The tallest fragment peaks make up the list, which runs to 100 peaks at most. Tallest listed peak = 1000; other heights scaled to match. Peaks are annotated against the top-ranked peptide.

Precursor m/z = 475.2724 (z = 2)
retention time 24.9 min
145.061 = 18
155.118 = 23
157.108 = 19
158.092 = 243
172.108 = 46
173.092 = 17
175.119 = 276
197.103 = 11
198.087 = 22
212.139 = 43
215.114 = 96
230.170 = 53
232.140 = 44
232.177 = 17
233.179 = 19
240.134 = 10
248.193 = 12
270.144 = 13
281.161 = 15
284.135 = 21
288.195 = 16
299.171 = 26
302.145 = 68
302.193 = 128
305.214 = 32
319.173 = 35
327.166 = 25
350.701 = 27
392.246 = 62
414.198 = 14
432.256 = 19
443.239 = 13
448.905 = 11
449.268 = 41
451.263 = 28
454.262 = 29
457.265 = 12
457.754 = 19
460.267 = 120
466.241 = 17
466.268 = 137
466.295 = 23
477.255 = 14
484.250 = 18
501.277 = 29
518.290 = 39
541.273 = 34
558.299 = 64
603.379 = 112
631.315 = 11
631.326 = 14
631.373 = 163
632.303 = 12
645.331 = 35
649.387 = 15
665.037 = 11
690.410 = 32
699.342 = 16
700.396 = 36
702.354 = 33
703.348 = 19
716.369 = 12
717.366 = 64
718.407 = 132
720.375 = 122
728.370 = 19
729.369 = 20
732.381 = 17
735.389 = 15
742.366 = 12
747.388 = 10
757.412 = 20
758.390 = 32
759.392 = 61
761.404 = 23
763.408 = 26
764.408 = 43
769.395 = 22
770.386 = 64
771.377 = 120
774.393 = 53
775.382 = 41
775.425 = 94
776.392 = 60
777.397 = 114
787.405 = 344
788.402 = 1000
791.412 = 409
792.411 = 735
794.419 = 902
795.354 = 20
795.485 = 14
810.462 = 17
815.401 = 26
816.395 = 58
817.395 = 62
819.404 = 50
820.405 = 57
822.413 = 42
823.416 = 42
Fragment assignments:
y1 +R: 175.119
y2 +G: 232.140
y3 +S: 319.173
y4 +L: 432.256
y5 +S[Dehydrated]: 501.277
y6 +G: 558.299
b1 +[TMTpro]-S: 392.246
b2 +G: 449.268
b3 +S[Dehydrated]: 518.290
b4 +L: 631.373
b5 +S: 718.407
b6 +G: 775.425
y1-H2O: 157.108
y1-NH3: 158.092
y2-NH3: 215.114
y3-NH3: 302.145
y5-NH3: 484.250
y6-NH3: 541.273
b5-H2O: 700.396
b6-H2O: 757.412
a4: 603.379
a5: 690.410
precursor-H2O^2+: 466.268
internal GS[Dehydrated]L: 240.134
internal S[Dehydrated]LS: 270.144
internal GS[Dehydrated]LS: 327.166
intact tag: 305.214
Call: [TMTpro]-SGS[Dehydrated]LSGR
How sure: 90%
Modifications: a TMTpro tag on the N-terminus and dehydration on S3 | Molecular formula: C33[13C]7H69N11[15N]2O13 | Calculated mass: 948.5313 Da | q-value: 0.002 | Species: Homo sapiens | Precursor neutral mass: 948.530 Da | Stretches of unproven order: none

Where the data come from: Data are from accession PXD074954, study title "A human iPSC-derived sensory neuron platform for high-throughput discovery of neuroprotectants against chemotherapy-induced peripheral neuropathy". Sample source (organism): Homo sapiens. The sample was digested using trypsin. Run on Orbitrap Ascend, fragmented with HCD.